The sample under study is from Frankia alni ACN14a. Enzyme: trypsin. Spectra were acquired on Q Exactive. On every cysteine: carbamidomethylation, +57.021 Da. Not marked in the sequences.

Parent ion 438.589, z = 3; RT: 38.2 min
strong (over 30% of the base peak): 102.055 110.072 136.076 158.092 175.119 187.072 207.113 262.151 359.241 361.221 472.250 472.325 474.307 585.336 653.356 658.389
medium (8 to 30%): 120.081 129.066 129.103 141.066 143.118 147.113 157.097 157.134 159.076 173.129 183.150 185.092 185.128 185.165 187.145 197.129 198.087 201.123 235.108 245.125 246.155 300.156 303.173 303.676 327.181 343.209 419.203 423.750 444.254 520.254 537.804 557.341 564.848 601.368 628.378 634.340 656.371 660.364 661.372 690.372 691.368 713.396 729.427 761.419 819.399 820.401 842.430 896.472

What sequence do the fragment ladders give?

The precursor has m/z 438.589 and charge 3+, which gives a neutral mass of 1312.745 Da.

y series (read from the C-terminus; start 19.018, water plus a proton):
y1 175.119: +156.101 = R
y2 246.155: +71.036 = A
y3 359.241: +113.086 = L/I
y4 472.325: +113.084 = L/I
y5 601.368: +129.043 = E
y6 658.389: +57.021 = G
y7 729.427: +71.038 = A
The whole peptide (MH+) lies 584.33 above the last y ion, matching a gap of unknown composition

b ions read from the N-terminal end; the starting point is a proton (1.007):
b(n) 343.209: +342.202 = a gap of unknown composition
b(n) 472.250: +129.041 = E
b(n) 585.336: +113.086 = L/I
b(n) 656.371: +71.035 = A
b(n) 713.396: +57.025 = G
b(n) 842.430: +129.034 = E

Sequence with mass gaps: [342.202]ELAGELLAR. L stands for leucine or isoleucine, which have the same mass.

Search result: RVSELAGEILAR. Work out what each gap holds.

RVS weighs 342.202, for the gap of 342.202.
Peptide mass: 1312.746 Da (calculated).

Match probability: 0.99
Assigned peaks: y1+ (175.119); y2+ (246.155); y3+ (359.241); y4+ (472.325); y5+ (601.368); y6+ (658.389); y7+ (729.427); b3+ (343.209); b4+ (472.250); b5+ (585.336); b6+ (656.371); b7+ (713.396); b8+ (842.430); y1-NH3+ (158.092); b2-NH3++ (120.081); a4+ (444.254); a5+ (557.341); a6+ (628.378); immonium E (102.055)
Further peaks fit a co-eluting peptide: EGIHTIGELVSR (3+, m/z 437.57): b2+ (187.072); y2+ (262.151); b3+ (300.156); y3+ (361.221); y4+ (474.307); y6+ (660.364)